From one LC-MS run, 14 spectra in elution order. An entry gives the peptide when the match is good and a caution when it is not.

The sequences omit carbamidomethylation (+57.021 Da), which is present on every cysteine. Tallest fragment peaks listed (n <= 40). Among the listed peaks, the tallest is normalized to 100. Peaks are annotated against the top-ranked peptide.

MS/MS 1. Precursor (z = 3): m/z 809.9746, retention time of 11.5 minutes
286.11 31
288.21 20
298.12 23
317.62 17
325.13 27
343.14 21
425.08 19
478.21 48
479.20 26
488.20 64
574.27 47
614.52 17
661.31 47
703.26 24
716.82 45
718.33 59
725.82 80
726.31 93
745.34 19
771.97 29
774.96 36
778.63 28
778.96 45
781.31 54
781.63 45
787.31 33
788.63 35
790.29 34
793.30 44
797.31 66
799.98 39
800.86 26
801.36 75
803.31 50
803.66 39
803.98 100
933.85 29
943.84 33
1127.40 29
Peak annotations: none
Best candidate: none found
Precursor neutral mass: 2426.902 Da

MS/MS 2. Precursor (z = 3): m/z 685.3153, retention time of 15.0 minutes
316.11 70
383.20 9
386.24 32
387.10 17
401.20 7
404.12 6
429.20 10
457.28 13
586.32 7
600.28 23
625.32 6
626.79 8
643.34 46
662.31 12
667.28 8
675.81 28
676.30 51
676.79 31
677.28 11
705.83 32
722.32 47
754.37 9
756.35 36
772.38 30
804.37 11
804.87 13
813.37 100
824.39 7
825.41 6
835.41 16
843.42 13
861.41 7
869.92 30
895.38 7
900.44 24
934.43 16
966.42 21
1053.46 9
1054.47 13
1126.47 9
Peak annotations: none
Best candidate: unassigned
Precursor neutral mass: 2052.924 Da

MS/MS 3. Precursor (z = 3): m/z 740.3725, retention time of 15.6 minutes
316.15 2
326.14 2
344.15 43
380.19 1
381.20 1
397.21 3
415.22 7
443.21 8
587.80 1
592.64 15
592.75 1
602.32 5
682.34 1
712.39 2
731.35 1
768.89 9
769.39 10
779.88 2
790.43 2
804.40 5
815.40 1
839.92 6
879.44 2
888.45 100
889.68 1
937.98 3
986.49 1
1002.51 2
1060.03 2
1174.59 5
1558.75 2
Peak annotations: none
Best candidate: no confident match
Precursor neutral mass: 2218.096 Da

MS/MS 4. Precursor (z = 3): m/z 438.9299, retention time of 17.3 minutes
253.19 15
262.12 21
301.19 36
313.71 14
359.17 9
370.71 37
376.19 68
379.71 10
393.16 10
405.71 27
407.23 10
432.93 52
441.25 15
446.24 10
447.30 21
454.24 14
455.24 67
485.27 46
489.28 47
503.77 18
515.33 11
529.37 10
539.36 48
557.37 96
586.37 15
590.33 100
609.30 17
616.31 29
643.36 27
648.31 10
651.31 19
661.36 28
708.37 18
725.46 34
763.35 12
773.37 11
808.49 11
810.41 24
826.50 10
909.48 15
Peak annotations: none
Best candidate: no peptide assigned
Precursor neutral mass: 1313.768 Da

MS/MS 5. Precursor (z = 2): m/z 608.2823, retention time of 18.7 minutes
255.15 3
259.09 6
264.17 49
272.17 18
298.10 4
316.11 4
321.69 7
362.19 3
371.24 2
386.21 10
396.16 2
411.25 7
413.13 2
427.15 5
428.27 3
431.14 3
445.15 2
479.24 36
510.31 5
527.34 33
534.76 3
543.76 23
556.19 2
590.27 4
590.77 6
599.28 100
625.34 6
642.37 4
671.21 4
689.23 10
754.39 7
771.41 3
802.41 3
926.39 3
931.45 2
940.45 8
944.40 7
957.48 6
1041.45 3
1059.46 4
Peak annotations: none
Best candidate: no reliable match
Precursor neutral mass: 1214.550 Da

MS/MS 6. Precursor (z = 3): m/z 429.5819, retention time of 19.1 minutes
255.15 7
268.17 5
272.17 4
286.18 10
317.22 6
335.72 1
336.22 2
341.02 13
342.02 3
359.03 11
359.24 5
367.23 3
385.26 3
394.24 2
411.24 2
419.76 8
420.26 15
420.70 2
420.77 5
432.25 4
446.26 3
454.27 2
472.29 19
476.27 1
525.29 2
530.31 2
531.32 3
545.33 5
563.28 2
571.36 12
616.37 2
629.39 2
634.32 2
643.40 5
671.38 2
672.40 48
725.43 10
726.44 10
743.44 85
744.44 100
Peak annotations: y3 = 317.22; y4 = 446.26; b5-NH3 = 525.29; y5 = 545.33; y6 = 616.37; b6 = 671.38
Best candidate: KVSINEAVELGK - 55%
Precursor neutral mass: 1285.724 Da

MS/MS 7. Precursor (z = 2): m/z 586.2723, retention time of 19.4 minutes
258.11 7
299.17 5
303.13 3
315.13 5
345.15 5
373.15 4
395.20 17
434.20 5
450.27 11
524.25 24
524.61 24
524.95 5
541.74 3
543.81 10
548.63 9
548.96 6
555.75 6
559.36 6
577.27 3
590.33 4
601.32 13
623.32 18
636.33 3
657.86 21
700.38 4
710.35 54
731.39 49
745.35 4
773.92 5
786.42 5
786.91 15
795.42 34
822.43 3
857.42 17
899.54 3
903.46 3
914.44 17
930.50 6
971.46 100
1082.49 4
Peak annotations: b3-H2O = 373.15; precursor-H2O²⁺ = 577.27; y6 = 710.35
Best candidate: FNEATNANYK - 50%
Precursor neutral mass: 1170.530 Da

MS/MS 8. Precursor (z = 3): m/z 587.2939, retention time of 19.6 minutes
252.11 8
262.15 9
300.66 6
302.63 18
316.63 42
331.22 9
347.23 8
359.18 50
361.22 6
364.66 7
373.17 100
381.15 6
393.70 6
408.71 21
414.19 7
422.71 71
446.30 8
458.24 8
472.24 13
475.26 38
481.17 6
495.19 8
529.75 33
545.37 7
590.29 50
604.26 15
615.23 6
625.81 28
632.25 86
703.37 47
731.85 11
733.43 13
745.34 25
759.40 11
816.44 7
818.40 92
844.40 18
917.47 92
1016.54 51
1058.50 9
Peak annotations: none
Best candidate: no reliable match
Precursor neutral mass: 1758.860 Da

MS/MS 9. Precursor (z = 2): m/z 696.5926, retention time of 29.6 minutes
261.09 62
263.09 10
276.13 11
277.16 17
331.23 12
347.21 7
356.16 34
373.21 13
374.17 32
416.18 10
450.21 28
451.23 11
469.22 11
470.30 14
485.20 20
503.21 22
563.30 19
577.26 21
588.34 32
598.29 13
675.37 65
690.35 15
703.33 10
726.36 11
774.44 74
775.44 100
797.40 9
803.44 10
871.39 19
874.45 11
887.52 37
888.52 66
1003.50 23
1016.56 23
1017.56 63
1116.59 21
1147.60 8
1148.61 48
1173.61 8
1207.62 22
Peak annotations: none
Best candidate: not identified
Precursor neutral mass: 1391.171 Da
Some peaks fit a peptide that may have been co-isolated: ELMEIVSGAEALK/2 at m/z 695.37, with y3 = 331.23; b3 = 374.17; b4 = 503.21; y6 = 588.34; y7 = 675.37; y8 = 774.44; y9 = 887.52; y10 = 1016.56; y11 = 1147.60

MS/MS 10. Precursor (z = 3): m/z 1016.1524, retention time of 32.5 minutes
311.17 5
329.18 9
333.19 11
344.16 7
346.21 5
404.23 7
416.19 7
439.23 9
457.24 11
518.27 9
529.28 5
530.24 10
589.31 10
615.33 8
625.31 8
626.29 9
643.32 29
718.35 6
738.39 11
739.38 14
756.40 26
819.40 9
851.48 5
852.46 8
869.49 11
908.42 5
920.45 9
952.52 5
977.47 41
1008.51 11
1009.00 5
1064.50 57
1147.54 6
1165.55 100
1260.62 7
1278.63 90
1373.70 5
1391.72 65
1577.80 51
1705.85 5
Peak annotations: none
Best candidate: unassigned
Precursor neutral mass: 3045.435 Da

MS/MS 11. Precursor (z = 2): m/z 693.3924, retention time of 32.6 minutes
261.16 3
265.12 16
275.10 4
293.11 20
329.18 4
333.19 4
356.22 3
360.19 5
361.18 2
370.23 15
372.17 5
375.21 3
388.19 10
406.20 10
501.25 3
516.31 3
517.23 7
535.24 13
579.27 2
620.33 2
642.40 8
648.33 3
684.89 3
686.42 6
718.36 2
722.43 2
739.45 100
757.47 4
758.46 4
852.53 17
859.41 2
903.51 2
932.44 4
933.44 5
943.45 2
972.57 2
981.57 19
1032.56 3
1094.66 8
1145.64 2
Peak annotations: none
Best candidate: no reliable match
Precursor neutral mass: 1384.770 Da

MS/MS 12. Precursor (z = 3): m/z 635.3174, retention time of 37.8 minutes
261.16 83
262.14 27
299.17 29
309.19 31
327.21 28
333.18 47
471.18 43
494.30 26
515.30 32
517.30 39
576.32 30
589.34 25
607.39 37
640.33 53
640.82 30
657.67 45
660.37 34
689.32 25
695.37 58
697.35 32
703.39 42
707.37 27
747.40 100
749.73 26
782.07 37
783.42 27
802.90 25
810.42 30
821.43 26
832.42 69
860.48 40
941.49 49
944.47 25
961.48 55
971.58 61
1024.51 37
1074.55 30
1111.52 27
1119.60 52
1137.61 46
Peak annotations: none
Best candidate: no reliable match
Precursor neutral mass: 1902.930 Da

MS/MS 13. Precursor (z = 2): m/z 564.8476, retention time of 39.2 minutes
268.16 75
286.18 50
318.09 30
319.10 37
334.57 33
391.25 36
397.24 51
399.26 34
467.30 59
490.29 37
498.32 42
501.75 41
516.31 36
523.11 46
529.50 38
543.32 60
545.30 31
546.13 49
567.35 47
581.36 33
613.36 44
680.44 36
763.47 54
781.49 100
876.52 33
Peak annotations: none
Best candidate: unknown
Precursor neutral mass: 1127.681 Da

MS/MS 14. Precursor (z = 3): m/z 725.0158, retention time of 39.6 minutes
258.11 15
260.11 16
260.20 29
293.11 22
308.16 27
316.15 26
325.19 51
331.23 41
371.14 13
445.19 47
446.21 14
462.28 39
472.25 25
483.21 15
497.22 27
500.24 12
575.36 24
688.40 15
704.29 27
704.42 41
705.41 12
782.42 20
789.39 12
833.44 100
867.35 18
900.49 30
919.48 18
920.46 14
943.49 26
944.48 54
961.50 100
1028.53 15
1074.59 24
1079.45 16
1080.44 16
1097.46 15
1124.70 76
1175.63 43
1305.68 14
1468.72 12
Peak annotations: none
Best candidate: unassigned
Precursor neutral mass: 2172.026 Da

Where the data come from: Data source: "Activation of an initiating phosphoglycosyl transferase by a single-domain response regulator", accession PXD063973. The sample was sourced from Myxococcus xanthus DK 1622. Sample details: strain: DK1622 background; material: cells. The proteins were cleaved with trypsin. Instrument: Orbitrap Exploris 480, HCD.